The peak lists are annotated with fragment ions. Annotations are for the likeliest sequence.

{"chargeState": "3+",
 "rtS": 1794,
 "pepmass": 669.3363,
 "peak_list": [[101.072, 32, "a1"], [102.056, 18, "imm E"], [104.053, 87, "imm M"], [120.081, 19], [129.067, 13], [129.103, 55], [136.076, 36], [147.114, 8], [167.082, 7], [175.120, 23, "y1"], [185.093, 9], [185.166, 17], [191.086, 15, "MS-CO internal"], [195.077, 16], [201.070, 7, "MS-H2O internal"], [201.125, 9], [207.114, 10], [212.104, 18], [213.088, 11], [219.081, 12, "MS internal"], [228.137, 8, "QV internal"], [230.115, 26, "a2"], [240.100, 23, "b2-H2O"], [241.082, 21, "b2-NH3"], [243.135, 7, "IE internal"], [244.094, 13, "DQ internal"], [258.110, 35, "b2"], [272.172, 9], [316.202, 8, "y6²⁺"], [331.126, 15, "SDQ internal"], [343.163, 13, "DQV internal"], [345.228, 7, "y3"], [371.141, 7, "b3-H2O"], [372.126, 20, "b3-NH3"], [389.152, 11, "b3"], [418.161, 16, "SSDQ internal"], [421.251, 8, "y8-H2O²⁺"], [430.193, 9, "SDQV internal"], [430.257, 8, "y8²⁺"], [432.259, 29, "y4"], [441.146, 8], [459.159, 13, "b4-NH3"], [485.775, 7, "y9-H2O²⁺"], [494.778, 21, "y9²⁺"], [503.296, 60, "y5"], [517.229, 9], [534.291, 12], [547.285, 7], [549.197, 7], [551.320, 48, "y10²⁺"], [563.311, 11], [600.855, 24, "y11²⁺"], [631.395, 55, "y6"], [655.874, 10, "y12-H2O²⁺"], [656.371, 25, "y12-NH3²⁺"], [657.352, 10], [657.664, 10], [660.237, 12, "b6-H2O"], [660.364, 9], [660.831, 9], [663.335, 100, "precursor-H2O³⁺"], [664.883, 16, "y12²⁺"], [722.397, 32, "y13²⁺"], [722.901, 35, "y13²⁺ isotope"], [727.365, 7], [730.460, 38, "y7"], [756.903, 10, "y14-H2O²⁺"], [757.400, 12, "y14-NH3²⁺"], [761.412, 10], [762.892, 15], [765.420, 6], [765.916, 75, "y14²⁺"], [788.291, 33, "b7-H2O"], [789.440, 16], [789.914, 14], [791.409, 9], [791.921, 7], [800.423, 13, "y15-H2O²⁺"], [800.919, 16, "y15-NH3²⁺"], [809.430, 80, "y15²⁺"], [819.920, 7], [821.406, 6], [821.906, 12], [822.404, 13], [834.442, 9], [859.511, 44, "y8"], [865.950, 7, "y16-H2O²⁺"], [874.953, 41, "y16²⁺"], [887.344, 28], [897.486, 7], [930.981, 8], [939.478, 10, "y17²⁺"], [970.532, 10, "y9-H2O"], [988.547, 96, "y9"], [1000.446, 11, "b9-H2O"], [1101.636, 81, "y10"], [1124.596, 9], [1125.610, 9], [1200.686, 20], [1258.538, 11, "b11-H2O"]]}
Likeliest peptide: QEMSSDQVIEEVKASGLR [high]
Modifications: none
Chemical formula: C82H140N24O32S
Backbone bonds with an ion: 16 of 17
Organism: Acididesulfobacillus acetoxydans
Neutral mass: 2004.987 Da
Cleavage: one end was not made by the enzyme
Residues the ladder does not order: G16-L17

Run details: Taxonomy: Acididesulfobacillus acetoxydans. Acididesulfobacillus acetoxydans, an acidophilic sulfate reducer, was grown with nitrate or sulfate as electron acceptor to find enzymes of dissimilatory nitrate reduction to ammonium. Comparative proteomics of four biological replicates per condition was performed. The sample: strain: DSM 29876; material: cells; medium: anoxic basal medium with glycerol and yeast extract; time: mid-exponential phase; treatment: sulfate as electron acceptor (20 mM sulfate). Peptides were produced with trypsin as the protease. Instrument = Orbitrap Exploris 480; fragmentation = HCD.